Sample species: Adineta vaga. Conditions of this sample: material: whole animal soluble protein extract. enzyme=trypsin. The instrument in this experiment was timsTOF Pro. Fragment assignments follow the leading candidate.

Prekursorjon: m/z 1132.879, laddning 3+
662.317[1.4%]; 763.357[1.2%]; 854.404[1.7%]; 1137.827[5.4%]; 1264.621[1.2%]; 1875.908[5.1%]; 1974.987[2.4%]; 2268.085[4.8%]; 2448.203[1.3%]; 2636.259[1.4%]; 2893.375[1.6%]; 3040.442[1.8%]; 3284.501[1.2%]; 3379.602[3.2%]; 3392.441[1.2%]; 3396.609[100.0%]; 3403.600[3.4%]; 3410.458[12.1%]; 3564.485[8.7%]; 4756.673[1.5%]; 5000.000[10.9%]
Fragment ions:
662.317: b6
763.357: b7
854.404: y7
1264.621: y11
1875.908: y17
1974.987: y18
2448.203: y23
2893.375: y28
3040.442: y29
3396.609: prec
Peptide call: LNEFGTTGETDSAVVPVAEQSPIEAPSEQHEK
Chance of being right: 90%
Modified residues: none; Matched intensity: 69%; Bond coverage: 9 of 31; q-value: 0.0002; Observed mass: 3395.615 Da